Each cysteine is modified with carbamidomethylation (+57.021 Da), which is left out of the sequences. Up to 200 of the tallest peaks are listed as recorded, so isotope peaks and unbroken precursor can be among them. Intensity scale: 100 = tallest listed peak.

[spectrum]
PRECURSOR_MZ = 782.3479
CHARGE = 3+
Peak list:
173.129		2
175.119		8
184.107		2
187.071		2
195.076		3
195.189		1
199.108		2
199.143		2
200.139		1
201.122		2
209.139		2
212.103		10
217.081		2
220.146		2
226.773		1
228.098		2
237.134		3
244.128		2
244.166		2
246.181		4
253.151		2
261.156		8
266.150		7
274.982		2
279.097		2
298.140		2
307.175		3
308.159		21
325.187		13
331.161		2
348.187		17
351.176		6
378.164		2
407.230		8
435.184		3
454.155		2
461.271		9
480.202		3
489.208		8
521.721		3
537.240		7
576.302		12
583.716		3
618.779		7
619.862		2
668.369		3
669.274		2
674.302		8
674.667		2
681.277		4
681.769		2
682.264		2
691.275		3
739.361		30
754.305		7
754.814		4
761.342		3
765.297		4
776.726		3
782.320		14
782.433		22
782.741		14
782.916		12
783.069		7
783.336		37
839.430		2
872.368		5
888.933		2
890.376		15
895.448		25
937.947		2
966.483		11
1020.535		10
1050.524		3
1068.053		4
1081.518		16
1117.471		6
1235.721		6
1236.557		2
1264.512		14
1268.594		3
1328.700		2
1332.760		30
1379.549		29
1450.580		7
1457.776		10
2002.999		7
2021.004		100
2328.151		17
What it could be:
  (+43.01)-GIHGEHSESTGEDAGVYDISNK, 0.90
PTMs: carbamylation on the N-terminus | Error: +0.6 ppm | Share of listed intensity explained: 37% | Bonds covered: 15 of 21 | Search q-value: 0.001 | Measured neutral mass: 2344.022 Da | Order not shown by the fragments: G1-H3, G4-E5, T10-E12, N21-K22
Ion assignments: 261.156 [y2] | 348.187 [y3] | 461.271 [y4] | 576.302 [y5] | 739.361 [y6] | 895.448 [y8] | 966.483 [y9] | 1081.518 [y10] | 351.176 [b3] | 537.240 [b5] | 674.302 [b6] | 761.342 [b7] | 890.376 [b8] | 489.208 [b9^2] | 1264.512 [b12] | 1379.549 [b13] | 1450.580 [b14] | 754.305 [b15^2] | 244.128 [y2-NH3] | 331.161 [y3-NH3] | 872.368 [b8-H2O] | 480.202 [b9-H2O^2] | 1117.471 [b11-H2O] | 681.277 [b13-H2O^2] | 173.129 [internal-IS-CO] | 187.071 [internal-GE] | 201.122 [internal-IS] | 217.081 [internal-SE] | 279.097 [internal-YD] | 378.164 [internal-VYD] | 435.184 [internal-GVYD]

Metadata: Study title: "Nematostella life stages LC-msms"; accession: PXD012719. The material is from Nematostella vectensis. The protein sample was treated with trypsin for digestion. MS used: Q Exactive. Fragment peaks have been charge-reduced to 1+ wherever their charge could be determined.